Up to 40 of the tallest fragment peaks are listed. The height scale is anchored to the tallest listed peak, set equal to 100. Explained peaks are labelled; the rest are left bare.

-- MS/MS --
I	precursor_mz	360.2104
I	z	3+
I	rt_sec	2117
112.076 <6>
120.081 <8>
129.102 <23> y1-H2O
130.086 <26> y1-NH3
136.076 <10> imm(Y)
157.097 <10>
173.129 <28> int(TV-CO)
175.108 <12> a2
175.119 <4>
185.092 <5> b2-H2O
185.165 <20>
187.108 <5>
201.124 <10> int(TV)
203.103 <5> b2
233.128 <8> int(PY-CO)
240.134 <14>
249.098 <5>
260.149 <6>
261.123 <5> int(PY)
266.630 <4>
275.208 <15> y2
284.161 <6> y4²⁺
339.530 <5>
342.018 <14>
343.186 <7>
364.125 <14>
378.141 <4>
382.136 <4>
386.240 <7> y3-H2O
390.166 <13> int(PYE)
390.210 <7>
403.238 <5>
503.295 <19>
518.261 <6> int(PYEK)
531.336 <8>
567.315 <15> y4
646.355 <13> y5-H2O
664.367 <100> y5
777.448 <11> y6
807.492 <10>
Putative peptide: TTVIPYEKK
Posterior probability: 0.99
Mods: none
Formula: C50H83N11O15
Error: +2.2 ppm
Explained intensity: 64%
Backbone bonds with an ion: 5 of 8
From protein: Fasciculation and elongation protein zeta-2 (FEZ2, Q9UHY8)
Location: 304-312
Neutral mass: 1077.609 Da

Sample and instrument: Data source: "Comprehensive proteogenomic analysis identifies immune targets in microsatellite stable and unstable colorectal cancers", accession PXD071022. Material from Homo sapiens was analysed. Undigested sample; no protease applied. The experiment used Orbitrap Ascend as its mass spectrometer.